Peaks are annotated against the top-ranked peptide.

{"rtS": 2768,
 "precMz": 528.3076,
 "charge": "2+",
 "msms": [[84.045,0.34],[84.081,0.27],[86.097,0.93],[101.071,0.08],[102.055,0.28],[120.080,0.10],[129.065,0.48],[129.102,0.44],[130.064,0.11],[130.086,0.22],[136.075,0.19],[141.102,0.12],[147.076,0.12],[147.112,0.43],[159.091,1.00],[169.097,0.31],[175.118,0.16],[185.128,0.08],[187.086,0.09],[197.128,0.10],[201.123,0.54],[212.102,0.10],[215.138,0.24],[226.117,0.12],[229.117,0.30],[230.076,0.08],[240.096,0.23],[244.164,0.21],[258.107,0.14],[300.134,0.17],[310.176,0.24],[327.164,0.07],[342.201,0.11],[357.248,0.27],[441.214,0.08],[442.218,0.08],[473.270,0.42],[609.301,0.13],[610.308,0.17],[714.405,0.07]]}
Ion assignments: 147.112 is y1+, 473.270 is y4+, 714.405 is y7+, 229.117 is b2+, 342.201 is b3+, 129.102 is y1-H2O+, 130.086 is y1-NH3+, 201.123 is a2+, 327.164 is internal PQT, 84.045 is imm Q-NH3, 84.081 is imm K-NH3, 86.097 is imm L/I, 101.071 is imm Q
Possible identities:
#1 DILAAVPQTK (90%)
Modified residues: none
Molecular formula: C47H82N12O15
Monoisotopic mass: 1054.6023 Da
Cleavages seen: 4 of 9
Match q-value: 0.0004
Source protein: Transcriptional regulatory protein DevR (DosR) (devR, A0A0K2G7M3)

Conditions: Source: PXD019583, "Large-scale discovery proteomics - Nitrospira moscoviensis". The sample analysed here came from Nitrospira moscoviensis. Experimental condition: run type: fraction series; strain: M-1; genome: NZ_CP011801.1; material: cells; medium: NOB mineral salts medium with nitrite; setting: membrane bioreactor, steady state; extract: soluble protein fraction, high pH reversed-phase fractionated; fraction: high pH fraction 3. For digestion, trypsin was used. Source instrument: Q Exactive.